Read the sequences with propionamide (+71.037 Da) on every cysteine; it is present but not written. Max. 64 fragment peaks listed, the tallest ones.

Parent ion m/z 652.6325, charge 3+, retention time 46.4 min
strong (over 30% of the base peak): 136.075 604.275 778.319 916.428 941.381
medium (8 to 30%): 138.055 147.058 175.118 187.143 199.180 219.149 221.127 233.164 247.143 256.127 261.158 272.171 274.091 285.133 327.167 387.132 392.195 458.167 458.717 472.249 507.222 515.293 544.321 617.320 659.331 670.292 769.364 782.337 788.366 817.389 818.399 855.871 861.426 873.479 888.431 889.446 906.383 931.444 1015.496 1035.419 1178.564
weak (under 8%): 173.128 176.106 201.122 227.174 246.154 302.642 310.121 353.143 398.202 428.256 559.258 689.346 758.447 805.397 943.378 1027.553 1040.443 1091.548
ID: FVFHQEQVYCPDCAK
Certainty: high
Modifications: only the fixed ones
Mass error: +2.6 ppm
Bonds covered: 9 of 14
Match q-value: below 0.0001
Observed mass: 1954.876 Da
Peak labels:
immonium Y: 136.08
y(2)-NH3: 201.12
a(2): 219.15
b(2): 247.14
int. FH: 285.13
y(5)(2+): 302.64
int. CPD: 387.13
y(3): 392.20
int. PDCA: 458.17
b(7)(2+): 458.72
y(4): 507.22
y(5): 604.28
b(5): 659.33
y(6): 778.32
b(6): 788.37
a(7): 888.43
b(7): 916.43
y(7): 941.38
b(8): 1015.50
y(8): 1040.44
b(9): 1178.56

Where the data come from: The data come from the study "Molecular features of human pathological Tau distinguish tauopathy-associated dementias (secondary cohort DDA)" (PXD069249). The specimen is from Homo sapiens. Brain homogenised, sarkosyl-insoluble fraction isolated, FASP digestion with trypsin, C18 desalting; nanoLC (120 min gradient, C18) on Q Exactive, label-free DDA with HCD. Experimental condition: material: brain tissue, Brodmann area 39; extract: sarkosyl-insoluble fraction; clinical group: Pick's disease. Enzyme: trypsin. Precursors were fragmented using HCD; instrument: Q Exactive HF.